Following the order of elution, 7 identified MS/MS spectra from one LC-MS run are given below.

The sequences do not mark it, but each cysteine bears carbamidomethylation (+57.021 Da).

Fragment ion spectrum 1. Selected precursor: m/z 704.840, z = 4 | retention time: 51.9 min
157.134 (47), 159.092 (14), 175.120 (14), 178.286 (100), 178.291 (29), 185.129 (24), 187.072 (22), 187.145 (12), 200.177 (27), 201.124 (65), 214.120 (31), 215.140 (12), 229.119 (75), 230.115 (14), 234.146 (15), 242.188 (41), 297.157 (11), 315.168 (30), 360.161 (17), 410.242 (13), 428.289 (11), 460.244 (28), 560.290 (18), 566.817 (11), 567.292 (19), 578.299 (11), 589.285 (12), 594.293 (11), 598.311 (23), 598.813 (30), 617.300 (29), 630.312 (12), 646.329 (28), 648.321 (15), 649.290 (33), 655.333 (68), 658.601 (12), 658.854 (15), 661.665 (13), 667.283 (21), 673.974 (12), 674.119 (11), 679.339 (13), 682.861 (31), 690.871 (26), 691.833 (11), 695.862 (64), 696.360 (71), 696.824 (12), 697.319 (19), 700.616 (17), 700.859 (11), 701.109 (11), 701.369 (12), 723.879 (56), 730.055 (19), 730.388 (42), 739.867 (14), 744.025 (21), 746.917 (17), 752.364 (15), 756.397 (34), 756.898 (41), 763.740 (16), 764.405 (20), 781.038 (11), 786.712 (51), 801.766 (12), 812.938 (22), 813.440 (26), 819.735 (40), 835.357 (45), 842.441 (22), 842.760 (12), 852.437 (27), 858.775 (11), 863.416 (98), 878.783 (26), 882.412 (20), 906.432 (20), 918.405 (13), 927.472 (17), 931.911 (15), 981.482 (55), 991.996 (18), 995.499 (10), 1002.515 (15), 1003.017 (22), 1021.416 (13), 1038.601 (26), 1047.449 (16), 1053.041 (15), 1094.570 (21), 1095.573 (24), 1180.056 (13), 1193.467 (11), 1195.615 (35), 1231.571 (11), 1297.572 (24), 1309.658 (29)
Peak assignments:
ion	m/z
y23(3+)	863.416
b2	229.119
a2	201.124
y21(3+)	786.712
y22(3+)	819.735
y20(3+)	744.025
y24(3+)	906.432
b3	360.161
y9	1047.449
y8	918.405
y11	1231.571
Top hit: VEMVQIVRPEDSMAALEEM(+15.99)TGHAEK, probability 90%
Chemical formula: C117H194N32O42S3; Measured neutral mass: 2815.331 Da

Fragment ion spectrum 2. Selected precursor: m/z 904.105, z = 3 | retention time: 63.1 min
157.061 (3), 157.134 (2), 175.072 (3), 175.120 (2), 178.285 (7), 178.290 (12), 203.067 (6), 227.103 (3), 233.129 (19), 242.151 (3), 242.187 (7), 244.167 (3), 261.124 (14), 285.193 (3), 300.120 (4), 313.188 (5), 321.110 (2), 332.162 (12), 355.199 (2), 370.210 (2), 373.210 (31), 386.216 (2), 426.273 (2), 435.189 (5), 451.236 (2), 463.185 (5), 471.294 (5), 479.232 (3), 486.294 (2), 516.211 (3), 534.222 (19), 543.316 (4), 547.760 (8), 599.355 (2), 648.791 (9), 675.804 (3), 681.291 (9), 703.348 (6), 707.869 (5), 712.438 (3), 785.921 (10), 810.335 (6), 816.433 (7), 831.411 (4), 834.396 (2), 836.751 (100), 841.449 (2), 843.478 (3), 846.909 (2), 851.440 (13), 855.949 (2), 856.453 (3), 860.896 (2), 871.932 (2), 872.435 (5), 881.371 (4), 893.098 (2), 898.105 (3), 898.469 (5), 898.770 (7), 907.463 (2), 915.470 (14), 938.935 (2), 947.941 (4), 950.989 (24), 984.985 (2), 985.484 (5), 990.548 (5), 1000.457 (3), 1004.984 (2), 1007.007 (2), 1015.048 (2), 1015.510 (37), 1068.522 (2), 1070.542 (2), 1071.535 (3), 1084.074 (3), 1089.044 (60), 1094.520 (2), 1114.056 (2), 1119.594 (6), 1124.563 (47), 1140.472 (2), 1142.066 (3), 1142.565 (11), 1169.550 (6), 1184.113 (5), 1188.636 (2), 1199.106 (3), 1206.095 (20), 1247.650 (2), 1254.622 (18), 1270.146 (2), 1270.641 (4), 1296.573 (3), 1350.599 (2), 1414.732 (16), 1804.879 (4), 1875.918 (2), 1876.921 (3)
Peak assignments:
ion	m/z
y22(3+)	836.751
y19(2+)	1089.044
y20(2+)	1124.563
y18(2+)	1015.510
y3	373.210
y17(2+)	950.989
y21(2+)	1206.095
b5	534.222
PY-CO internal	233.129
y22(2+)	1254.622
y13	1414.732
PY internal	261.124
y16(2+)	915.470
y15(2+)	851.440
PYA internal	332.162
y14(2+)	785.921
b11(2+)	648.791
b6	681.291
y7	816.433
b7	810.335
b21(2+)	1169.550
b2	203.067
y6	703.348
y13(2+)	707.869
a4	435.189
b4	463.185
b8	881.371
b3	300.120
y5	543.316
b17(2+)	947.941
b11	1296.573
PYAF internal	479.232
b5-H2O	516.211
a2	175.072
p-H2O(3+)	898.105
PE internal	227.103
b17-H2O(2+)	938.935
y11	1188.636
y18-NH3(2+)	1007.007
y3-H2O	355.199
y4	486.294
b10	1140.472
Top hit: SDPYAFEAQMRPETASLICGLPEK, probability 99%
Chemical formula: C118H184N30O39S2; Measured neutral mass: 2709.293 Da

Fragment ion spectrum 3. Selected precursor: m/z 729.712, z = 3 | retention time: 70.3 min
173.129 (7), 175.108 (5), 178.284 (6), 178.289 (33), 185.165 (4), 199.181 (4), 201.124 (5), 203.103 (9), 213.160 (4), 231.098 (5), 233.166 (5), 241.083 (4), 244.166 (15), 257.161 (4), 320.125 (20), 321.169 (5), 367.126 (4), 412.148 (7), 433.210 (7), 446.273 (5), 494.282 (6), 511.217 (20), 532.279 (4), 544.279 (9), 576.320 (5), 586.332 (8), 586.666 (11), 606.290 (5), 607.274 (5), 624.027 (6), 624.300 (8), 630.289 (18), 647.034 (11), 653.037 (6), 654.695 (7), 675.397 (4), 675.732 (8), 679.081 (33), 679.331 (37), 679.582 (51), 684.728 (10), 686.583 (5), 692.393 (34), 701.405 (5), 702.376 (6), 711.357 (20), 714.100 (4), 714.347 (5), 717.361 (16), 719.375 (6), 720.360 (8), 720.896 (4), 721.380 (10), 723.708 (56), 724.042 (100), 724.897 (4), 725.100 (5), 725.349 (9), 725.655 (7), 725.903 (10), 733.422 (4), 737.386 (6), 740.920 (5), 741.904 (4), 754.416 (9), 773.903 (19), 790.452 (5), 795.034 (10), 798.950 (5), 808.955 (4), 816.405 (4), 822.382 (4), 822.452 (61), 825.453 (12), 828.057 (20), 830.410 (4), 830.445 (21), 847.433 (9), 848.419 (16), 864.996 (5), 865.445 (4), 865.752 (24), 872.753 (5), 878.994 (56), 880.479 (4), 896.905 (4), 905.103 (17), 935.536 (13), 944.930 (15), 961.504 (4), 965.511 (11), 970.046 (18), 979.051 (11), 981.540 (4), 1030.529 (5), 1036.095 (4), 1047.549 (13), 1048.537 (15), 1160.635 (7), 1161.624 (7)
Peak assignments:
ion	m/z
p-NH3(3+)	724.042
p-H2O(3+)	723.708
y15(2+)	830.445
b5-NH3	511.217
y14(2+)	773.903
y13(2+)	717.361
y18(2+)	965.511
b7	754.416
b6-NH3	624.300
b4-NH3	412.148
b7-NH3	737.386
y14-CH4SO(2+)	741.904
y8	816.405
b2-NH3	241.083
y3-H2O	257.161
Top hit: QEGNVILFIDELHTM(+15.99)VGAGK, probability 90%
Chemical formula: C96H155N25O31S; Measured neutral mass: 2186.114 Da

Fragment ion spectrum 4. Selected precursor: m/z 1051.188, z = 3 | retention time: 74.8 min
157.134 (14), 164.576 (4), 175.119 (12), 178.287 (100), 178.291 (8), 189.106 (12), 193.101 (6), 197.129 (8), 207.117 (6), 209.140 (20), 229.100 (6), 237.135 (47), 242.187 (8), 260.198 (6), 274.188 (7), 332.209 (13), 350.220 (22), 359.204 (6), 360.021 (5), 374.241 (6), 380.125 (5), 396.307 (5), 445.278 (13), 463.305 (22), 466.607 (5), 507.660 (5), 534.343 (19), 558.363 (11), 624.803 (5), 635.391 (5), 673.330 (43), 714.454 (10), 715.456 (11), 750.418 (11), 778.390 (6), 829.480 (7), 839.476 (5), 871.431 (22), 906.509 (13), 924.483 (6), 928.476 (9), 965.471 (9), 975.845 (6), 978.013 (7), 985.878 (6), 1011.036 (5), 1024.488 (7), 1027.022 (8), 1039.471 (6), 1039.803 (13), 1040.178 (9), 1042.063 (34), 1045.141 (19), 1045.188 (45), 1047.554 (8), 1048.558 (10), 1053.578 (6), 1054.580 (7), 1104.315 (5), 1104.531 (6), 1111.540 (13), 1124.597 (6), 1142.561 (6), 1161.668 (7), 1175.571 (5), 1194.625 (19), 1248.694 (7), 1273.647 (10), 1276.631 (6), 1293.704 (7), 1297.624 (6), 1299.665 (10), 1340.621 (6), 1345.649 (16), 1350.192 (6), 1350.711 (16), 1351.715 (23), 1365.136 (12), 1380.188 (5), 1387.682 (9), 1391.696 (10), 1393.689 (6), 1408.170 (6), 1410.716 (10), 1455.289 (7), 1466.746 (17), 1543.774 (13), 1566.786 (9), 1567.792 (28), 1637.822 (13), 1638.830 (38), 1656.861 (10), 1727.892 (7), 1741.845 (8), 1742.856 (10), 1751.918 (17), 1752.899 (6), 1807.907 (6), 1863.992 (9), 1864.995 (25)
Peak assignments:
ion	m/z
p-H2O(3+)	1045.188
y11(2+)	673.330
y15(2+)	871.431
y11	1345.649
y9	1111.540
y1	175.119
y15+i	1742.856
b13	1410.716
y15	1741.845
y2	274.188
y20(2+)	1142.561
b13-NH3	1393.689
b12	1297.624
y7	778.390
y10(2+)	624.803
Top hit: QMGHTLSLQSVDIPLADPHFWTMQGSVR, probability 90%
Chemical formula: C139H215N39O41S2; Measured neutral mass: 3150.542 Da

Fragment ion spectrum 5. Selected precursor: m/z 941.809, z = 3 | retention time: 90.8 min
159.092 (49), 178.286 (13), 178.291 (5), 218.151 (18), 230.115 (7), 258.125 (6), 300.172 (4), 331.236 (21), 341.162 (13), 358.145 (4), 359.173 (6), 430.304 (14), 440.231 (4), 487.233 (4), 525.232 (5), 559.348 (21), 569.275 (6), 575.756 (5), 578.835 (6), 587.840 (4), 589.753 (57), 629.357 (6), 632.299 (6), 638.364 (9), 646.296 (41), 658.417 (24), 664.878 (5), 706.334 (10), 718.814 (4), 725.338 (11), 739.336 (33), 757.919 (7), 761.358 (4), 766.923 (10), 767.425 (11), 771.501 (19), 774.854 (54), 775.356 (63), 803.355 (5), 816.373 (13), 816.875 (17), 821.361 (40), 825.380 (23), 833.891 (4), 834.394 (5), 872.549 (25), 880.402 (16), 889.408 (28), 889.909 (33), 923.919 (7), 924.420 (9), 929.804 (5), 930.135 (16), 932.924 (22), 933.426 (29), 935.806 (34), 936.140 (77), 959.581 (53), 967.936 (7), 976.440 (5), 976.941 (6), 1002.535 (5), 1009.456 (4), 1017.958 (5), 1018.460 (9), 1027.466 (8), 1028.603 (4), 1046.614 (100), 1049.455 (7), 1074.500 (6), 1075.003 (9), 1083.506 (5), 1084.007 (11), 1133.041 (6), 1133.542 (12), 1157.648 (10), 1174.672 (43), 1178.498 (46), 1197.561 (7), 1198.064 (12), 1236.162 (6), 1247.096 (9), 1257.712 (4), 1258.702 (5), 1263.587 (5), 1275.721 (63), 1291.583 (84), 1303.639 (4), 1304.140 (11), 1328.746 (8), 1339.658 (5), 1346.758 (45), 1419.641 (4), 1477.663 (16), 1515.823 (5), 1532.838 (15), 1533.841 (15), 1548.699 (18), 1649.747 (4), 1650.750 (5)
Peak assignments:
ion	m/z
y10	1046.614
b11	1291.583
p-NH3(3+)	936.140
y12	1275.721
b13(2+)+i	775.356
b10(2+)	589.753
b13(2+)	774.854
y9	959.581
immonium W	159.092
b10	1178.498
y13	1346.758
y11	1174.672
b11(2+)	646.296
b7	821.361
p-H2O(3+)	935.806
b12(2+)	739.336
b15(2+)+i	889.909
b16(2+)+i	933.426
b15(2+)	889.408
y8	872.549
y6	658.417
b14(2+)	825.380
b16(2+)	932.924
y5	559.348
y3	331.236
y7	771.501
b13	1548.699
y2	218.151
b14-H2O(2+)+i	816.875
b12	1477.663
b15-H2O(2+)	880.402
y14+i	1533.841
y14	1532.838
y4	430.304
b14-H2O(2+)	816.373
b3	341.162
b21(2+)+i	1198.064
b20(2+)+i	1133.542
y14(2+)+i	767.425
b23(2+)+i	1304.140
b19(2+)+i	1084.007
y14(2+)	766.923
y11-NH3	1157.648
b6	706.334
b18-NH3(2+)	1018.460
b19-NH3(2+)	1075.003
y12(2+)	638.364
b16-H2O(2+)+i	924.420
b22(2+)	1247.096
y13-H2O	1328.746
b9	1049.455
TQ internal	230.115
y14-H2O(2+)	757.919
b16-H2O(2+)	923.919
b17-NH3(2+)	967.936
b21(2+)	1197.561
b20(2+)	1133.041
b17(2+)+i	976.941
y11-H2O(2+)	578.835
b19-H2O(2+)	1074.500
WA internal	258.125
b5	569.275
y12-H2O(2+)	629.357
WAT internal	359.173
y12-NH3	1258.702
y13-H2O(2+)	664.878
b14+i	1650.750
b17(2+)	976.440
b18-H2O(2+)	1017.958
b7-H2O	803.355
y14-NH3	1515.823
b19(2+)	1083.506
a11	1263.587
b9(2+)	525.232
b14	1649.747
WATQ internal	487.233
y11(2+)	587.840
y10-H2O	1028.603
b23(2+)	1303.639
PME internal	358.145
IW internal	300.172
y12-H2O	1257.712
b4	440.231
Top hit: PGWVEHDPMEIWATQSSTLVEVLAK, probability 90%
Chemical formula: C128H195N31O39S; Measured neutral mass: 2822.405 Da

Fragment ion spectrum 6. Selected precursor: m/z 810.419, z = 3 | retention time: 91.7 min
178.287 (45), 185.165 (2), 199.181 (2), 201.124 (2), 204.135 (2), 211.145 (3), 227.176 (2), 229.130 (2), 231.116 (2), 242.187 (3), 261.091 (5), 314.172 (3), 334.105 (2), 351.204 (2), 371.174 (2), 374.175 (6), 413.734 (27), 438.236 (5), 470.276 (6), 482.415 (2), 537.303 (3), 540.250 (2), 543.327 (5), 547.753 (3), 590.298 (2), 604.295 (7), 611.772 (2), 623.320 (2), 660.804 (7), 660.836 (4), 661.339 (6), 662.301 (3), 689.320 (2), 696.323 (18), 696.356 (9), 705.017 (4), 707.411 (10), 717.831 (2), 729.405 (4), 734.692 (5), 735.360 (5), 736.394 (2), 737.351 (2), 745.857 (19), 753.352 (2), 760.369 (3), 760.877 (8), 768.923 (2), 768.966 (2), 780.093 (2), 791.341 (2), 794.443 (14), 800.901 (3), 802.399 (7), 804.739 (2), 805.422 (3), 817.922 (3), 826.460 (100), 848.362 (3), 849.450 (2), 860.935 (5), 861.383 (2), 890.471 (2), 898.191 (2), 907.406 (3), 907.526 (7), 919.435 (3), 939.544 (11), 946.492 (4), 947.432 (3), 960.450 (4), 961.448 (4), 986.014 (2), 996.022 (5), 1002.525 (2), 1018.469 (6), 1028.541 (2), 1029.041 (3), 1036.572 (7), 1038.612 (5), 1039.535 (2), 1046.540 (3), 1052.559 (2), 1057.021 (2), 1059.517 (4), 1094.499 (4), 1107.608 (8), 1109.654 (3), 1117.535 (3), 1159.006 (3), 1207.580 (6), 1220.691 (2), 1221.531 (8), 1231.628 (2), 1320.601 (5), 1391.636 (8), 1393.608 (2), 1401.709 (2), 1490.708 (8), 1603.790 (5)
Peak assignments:
ion	m/z
y7	826.460
y7(2+)	413.734
y8	939.544
b13	1490.708
b10	1221.531
b12	1391.636
b3	374.175
y8(2+)	470.276
b11	1320.601
b14	1603.790
y9	1038.612
b2	261.091
y5	543.327
y6	729.405
y10	1109.654
y18(2+)+i	1029.041
b7	907.406
PLCYQ internal	662.301
PLC internal	371.174
PLCYQE internal	791.341
y2-NH3	229.130
y18(2+)	1028.541
p-NH3(3+)	804.739
Top hit: EMLPLCYQEGVAVIPWSPLAR, probability 98%
Chemical formula: C111H173N27O30S2; Measured neutral mass: 2428.235 Da

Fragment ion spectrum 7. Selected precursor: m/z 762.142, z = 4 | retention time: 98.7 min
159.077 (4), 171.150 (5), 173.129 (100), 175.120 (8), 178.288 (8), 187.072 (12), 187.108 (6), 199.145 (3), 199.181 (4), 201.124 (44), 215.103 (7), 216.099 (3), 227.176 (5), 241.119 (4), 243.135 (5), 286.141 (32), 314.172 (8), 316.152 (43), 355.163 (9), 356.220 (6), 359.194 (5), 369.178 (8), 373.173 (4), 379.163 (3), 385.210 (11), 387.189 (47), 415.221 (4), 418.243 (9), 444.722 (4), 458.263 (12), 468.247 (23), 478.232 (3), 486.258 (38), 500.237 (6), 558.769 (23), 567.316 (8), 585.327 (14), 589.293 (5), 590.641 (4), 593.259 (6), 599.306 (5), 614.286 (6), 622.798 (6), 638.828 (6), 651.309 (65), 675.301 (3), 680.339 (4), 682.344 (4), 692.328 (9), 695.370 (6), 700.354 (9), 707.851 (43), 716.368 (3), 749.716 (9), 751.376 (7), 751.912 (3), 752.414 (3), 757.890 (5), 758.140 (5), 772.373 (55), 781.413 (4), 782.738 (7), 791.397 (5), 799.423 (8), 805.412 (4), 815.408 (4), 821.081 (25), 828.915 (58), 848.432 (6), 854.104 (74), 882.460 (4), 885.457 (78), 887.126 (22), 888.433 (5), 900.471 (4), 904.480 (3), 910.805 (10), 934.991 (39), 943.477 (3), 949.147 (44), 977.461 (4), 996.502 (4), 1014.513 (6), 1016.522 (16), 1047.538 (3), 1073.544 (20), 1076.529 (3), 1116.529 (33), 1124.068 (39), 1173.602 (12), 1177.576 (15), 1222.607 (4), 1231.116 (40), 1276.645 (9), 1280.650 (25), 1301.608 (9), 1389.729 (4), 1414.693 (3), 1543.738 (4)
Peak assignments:
ion	m/z
a2	173.129
y15(2+)	885.457
y22(3+)	854.104
y11(2+)	651.309
y14(2+)	828.915
y13(2+)	772.373
b4	387.189
b2	201.124
y25(3+)	949.147
b3	316.152
y12(2+)	707.851
y21(2+)	1231.116
y19(2+)	1124.068
y16(2+)	934.991
b5	486.258
y9	1116.529
DAV internal	286.141
y21(3+)	821.081
y22(2+)	1280.650
b5-H2O	468.247
y9(2+)	558.769
y23(3+)	887.126
y18(2+)	1073.544
y17(2+)	1016.522
b11	1177.576
b6	585.327
DA internal	187.072
y20(2+)	1173.602
a5	458.263
DAVV internal	385.210
y24(3+)	910.805
y19(3+)	749.716
b7	700.354
y3	418.243
y11	1301.608
b12	1276.645
y1	175.120
b8	799.423
b6-H2O	567.316
b4-H2O	369.178
VVD internal	314.172
y6	751.376
y20(3+)	782.738
VD internal	215.103
y10(2+)	622.798
VD-CO internal	187.108
y10-NH3(2+)	614.286
b10	1014.513
LLE internal	356.220
p-NH3(4+)	757.890
a4	359.194
LE internal	243.135
VV-CO internal	171.150
p-NH3(4+)+i	758.140
y7	888.433
LL internal	227.176
b10-H2O	996.502
b13	1389.729
y15(3+)	590.641
b9-H2O	882.460
y21-NH3(2+)	1222.607
b9	900.471
LL-CO internal	199.181
b7-H2O	682.344
y5	680.339
VDVT internal	415.221
y7(2+)	444.722
y13	1543.738
DA-CO internal	159.077
b8-H2O	781.413
VV internal	199.145
VTNY internal	478.232
TNY internal	379.163
TN internal	216.099
y12	1414.693
Top hit: SIDAVVDVTNYVLLELGQPMHAFDKDR, probability 99%
Chemical formula: C135H213N35O43S; Measured neutral mass: 3044.539 Da

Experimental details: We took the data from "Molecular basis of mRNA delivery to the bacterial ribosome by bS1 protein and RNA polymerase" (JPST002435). Sample: Escherichia coli. The sample: fraction: peptide SEC fraction 7. Proteins were cut into peptides with trypsin. Instrument used: Orbitrap Fusion Lumos. Fragmentation used: HCD.